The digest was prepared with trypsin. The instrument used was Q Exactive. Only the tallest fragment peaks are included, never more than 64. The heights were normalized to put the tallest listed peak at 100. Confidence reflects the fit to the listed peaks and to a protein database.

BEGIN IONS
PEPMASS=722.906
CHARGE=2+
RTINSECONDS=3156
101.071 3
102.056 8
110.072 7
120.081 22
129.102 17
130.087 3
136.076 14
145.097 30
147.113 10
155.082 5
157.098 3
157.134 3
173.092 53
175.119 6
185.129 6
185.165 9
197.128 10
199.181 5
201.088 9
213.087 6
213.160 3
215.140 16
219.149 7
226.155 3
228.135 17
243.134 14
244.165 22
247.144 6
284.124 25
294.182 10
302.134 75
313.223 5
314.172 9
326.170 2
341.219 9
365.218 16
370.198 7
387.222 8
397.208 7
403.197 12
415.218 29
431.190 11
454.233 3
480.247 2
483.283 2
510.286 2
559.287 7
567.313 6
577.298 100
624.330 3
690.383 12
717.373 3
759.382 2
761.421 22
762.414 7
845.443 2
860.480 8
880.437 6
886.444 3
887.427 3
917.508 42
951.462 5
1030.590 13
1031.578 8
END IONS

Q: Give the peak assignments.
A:
147.11	y1 +K
294.18	y2 +F
365.22	y3 +A
480.25	y4 +D
577.30	y5 +P
690.38	y6 +I
761.42	y7 +A
860.48	y8 +V
917.51	y9 +G
1030.59	y10 +L
173.09	b2 +TA
302.13	b3 +E
415.22	b4 +L
129.10	y1-H2O
130.09	y1-NH3
559.29	y5-H2O
155.08	b2-H2O
284.12	b3-H2O
397.21	b4-H2O
567.31	b6-H2O
145.10	a2
387.22	a4
157.10	GV internal
157.13	AI-CO internal
185.13	AI internal
201.09	AE internal
213.09	PD internal
215.14	EL-CO internal
228.14	GVA internal
243.13	EL internal
314.17	AEL internal
326.17	IPD internal
341.22	LGVA internal
431.19	PDAF internal
102.06	imm(E)
120.08	imm(F)

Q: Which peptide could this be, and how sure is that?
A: TAELLGVAIPDAFK
Posterior probability: 99%
Competing matches: none close

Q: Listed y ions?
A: y1, y2, y3, y4, y5, y6, y7, y8, y9 and y10.

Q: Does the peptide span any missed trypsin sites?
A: There are none.

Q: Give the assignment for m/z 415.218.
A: At m/z 415.218: b4, corresponding to the first 4 residues (TAEL), charge 1+.

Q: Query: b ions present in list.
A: b2, b3 and b4.